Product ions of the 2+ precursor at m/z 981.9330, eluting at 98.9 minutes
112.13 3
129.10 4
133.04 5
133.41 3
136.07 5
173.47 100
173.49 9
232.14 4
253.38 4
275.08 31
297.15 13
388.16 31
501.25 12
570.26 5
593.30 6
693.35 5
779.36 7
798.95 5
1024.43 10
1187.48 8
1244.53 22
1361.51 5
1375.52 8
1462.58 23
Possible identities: {"[Carbamyl]-AC[Carbamidomethyl]LISMGYNMGEAEFAR": "toss-up"}
Observed mass: 1961.851 Da
Interpreted peaks: imm(C(cam)) (133.04), imm(Y) (136.07), b2 (275.08), b3 (388.16), b4 (501.25), b5-18 (570.26), y5 (593.30), y7 (779.36), y9 (1024.43), y11 (1244.53), y13 (1462.58)

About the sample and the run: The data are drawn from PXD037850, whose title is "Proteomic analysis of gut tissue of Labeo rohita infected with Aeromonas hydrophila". Organism: Labeo rohita. Conditions of this sample: material: intestine tissue; treatment: vehicle (PBS injection); time: 48 hours post infection. Enzyme used for proteolysis: trypsin. For these measurements the instrument was Orbitrap Fusion and fragmentation was done by HCD.